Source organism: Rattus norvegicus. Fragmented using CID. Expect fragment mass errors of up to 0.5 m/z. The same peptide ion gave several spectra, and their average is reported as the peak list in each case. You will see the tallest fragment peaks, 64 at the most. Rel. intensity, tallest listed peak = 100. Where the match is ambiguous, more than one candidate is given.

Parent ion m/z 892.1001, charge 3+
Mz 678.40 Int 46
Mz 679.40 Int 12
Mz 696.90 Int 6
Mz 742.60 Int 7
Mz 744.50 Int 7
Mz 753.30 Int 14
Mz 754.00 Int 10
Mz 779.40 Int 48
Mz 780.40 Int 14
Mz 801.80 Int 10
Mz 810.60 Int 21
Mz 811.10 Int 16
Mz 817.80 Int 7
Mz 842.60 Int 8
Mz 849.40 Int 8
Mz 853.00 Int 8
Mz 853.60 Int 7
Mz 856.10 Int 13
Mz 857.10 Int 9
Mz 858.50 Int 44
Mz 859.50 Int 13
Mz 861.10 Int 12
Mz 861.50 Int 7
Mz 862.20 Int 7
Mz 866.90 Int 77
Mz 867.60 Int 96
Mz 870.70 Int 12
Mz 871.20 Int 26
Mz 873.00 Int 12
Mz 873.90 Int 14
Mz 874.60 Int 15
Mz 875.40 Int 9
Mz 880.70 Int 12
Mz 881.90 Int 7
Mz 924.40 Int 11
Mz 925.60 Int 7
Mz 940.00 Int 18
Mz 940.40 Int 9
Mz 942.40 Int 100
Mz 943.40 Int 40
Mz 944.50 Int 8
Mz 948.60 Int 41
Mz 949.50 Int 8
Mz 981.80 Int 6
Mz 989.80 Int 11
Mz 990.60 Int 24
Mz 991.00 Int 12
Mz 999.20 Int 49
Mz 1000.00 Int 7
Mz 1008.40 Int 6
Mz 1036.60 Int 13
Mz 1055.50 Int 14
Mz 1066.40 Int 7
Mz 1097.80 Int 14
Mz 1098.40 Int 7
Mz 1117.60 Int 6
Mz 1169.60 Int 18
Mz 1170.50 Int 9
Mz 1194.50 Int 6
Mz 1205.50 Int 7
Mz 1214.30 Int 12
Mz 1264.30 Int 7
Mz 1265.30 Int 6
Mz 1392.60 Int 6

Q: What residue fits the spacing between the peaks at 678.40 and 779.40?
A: Delta = 101.00; match: threonine (T) (residue mass 101.05).

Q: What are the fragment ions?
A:
- y6, 678.40
- y6 13C, 679.40
- b11++, 696.90
- b12-H2O++, 744.50
- b12++, 753.30
- y7, 779.40
- y7 13C, 780.40
- b13++, 810.60
- b14++, 866.90
- y8, 942.40
- y8 13C, 943.40
- b15++, 948.60
- b16++, 999.20
- y9, 1055.50
- b9-H2O, 1098.40
- y10, 1169.60
- y10 13C, 1170.50
- b20++, 1214.30
- b11, 1392.60

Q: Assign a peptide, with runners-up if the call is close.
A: VHLQFSEDC[Carbamidomethyl]LYLNIYTPADFTK (99%)

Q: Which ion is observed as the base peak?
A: For m/z 942.40, the assignment is y8: the last 8 residues (YTPADFTK), charge 1+.